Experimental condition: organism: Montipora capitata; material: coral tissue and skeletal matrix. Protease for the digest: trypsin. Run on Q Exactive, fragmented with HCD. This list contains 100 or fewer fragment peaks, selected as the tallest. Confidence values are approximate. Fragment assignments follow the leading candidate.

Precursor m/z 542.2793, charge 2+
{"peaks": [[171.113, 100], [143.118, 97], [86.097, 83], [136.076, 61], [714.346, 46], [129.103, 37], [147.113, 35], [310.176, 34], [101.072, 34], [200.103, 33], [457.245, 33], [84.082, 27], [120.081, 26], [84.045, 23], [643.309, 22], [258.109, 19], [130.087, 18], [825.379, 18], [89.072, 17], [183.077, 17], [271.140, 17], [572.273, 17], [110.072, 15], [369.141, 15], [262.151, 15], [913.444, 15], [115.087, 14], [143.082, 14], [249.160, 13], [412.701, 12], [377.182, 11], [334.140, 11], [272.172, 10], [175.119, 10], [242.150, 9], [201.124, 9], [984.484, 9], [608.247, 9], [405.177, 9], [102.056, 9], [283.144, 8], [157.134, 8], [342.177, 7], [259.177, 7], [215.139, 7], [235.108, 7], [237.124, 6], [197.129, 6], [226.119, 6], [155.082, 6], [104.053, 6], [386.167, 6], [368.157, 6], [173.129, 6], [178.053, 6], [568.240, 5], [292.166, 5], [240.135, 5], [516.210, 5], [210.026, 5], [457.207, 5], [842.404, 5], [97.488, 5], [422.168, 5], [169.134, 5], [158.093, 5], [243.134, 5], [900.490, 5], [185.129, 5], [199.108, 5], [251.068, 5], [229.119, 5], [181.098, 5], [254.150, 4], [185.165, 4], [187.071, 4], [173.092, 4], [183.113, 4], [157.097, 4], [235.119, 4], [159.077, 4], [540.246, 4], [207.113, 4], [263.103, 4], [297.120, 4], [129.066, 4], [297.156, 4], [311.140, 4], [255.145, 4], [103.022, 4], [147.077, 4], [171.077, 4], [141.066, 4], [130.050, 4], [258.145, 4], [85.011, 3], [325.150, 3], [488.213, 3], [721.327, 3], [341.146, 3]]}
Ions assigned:
171.113 → b(2)
143.118 → a(2)
136.076 → Imm-Y
714.346 → y(6)
129.103 → y(1)-H2O
147.113 → y(1)
310.176 → y(2)
101.072 → Imm-Q
200.103 → AQ internal
457.245 → y(3)
84.082 → Imm-K-NH3
120.081 → Imm-F
84.045 → Imm-Q-NH3
643.309 → y(5)
258.109 → AAD internal
130.087 → y(1)-NH3
825.379 → y(7)-NH3
271.140 → AAQ internal
572.273 → y(4)
913.444 → y(8)
115.087 → AA-CO internal
143.082 → AA internal
412.701 → y(7)-H2O²⁺
334.140 → ADF internal
242.150 → b(3)
984.484 → y(9)
405.177 → AADF internal
283.144 → FY-CO internal
342.177 → AAQA internal
235.108 → DF-CO internal
386.167 → QAAD internal
292.166 → y(2)-H2O
842.404 → y(7)
187.071 → AD internal
159.077 → AD-CO internal
263.103 → DF internal
311.140 → FY internal
Rank 1: VAAQAADFYK (confidence 0.99)
PTMs: none; Calculated monoisotopic mass: 1082.5397 Da; Error: +4.0 ppm; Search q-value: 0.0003; Order not fixed by the main ion series: none